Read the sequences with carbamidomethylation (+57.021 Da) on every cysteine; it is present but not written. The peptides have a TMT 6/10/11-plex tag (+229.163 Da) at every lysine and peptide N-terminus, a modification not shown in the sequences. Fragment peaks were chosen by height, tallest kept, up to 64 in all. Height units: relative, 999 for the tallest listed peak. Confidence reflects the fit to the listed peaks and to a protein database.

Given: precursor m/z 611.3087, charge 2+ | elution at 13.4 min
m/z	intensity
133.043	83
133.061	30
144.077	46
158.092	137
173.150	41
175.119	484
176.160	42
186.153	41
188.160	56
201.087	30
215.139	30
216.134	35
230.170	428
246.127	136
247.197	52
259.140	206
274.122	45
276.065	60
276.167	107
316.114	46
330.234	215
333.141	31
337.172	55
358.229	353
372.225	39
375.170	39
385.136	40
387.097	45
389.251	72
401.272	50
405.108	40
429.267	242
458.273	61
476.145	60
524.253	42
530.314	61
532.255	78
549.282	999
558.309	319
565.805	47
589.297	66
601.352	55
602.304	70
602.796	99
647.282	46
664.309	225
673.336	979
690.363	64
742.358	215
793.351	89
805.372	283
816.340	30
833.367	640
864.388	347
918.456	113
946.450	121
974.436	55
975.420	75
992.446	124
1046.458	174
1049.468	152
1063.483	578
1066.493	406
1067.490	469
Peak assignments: y1 +R (175.119), y2 +T (276.167), y3 +I (389.251), y4 +C (549.282), y5 +D (664.309), y6 +E (793.351), y7 +A (864.388), b1 +Q (358.229), b2 +A (429.267), b3 +E (558.309), b4 +D (673.336), b5 +C (833.367), b6 +I (946.450), y1-NH3 (158.092), y2-NH3 (259.140), y3-NH3 (372.225), y4-NH3 (532.255), y5-NH3 (647.282), b5-NH3 (816.340), a1 (330.234), a2 (401.272), a3 (530.314), a5 (805.372), a6 (918.456), prec-H2O++ (602.304), prec-NH3++ (602.796), int AE (201.087), int IT (215.139), int CI-CO (246.127), int CI (274.122), int DC (276.065), int AED (316.114), int CIT (375.170), int EDC-H2O (387.097), int EDC (405.108), int AEDC (476.145), Imm-C(cam) (133.043), cleaved tag (230.170)
Best hit: QAEDCITR
Assignment confidence: confident
Modifications: only the fixed ones
Chemical formula: C46[13C]4H85N14[15N]O18S
Precursor mass error: +0.5 ppm
Matched intensity: 71%
Taxon: Rattus norvegicus
Neutral mass: 1220.603 Da
Residues whose order the peaks leave open: none

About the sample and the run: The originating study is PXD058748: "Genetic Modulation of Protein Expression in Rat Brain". The biological source of the sample is Rattus norvegicus. Experimental condition: material: whole brain. The peptides result from digestion with trypsin. Spectra were recorded on Orbitrap Fusion using HCD fragmentation.